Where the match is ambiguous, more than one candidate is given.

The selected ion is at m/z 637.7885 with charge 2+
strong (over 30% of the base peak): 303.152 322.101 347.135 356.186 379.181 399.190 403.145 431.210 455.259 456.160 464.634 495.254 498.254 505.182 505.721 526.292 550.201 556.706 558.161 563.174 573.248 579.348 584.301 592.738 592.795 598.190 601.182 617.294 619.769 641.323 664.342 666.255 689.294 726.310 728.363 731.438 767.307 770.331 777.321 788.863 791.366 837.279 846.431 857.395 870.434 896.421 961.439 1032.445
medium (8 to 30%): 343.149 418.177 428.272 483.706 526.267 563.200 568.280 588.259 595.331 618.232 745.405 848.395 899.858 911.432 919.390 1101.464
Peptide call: [Carbamidomethyl]-GLQVEGSEAPAC[Carbamidomethyl]
Estimated probability: 75%
Neutral mass: 1273.562 Da
Fragment assignments: {"b8": 857.395, "b7": 728.363, "y3": 347.135, "b5": 584.301, "b3": 356.186, "b4": 455.259, "b6": 641.323, "y4": 418.177, "y9": 919.390}

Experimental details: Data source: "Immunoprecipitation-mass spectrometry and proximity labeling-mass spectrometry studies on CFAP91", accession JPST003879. organism=Mus musculus. Sample conditions: method: nanoLC-MS/MS, timsTOF Pro. Digestion protease: trypsin.